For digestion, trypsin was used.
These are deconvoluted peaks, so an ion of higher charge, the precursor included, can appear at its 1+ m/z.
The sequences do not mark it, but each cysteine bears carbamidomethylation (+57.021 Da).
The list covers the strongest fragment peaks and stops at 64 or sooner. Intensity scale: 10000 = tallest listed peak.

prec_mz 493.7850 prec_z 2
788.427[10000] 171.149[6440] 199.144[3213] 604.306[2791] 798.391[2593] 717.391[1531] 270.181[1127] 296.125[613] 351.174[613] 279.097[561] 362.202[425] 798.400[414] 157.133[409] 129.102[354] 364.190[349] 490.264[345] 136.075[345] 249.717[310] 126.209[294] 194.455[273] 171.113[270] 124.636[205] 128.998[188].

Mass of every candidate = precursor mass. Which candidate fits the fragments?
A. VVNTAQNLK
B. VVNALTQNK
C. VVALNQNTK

Select C (VVALNQNTK). Matched ions (b and y): 2 for A, 3 for B and 7 for C.

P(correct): 0.99
Peak assignments:
| m/z | ion |
|---|---|
| 129.102 | y1-18 |
| 171.113 | internal VA |
| 171.149 | a2 |
| 199.144 | b2 |
| 270.181 | b3 |
| 362.202 | y3 |
| 490.264 | y4 |
| 604.306 | y5 |
| 717.391 | y6 |
| 788.427 | y7 |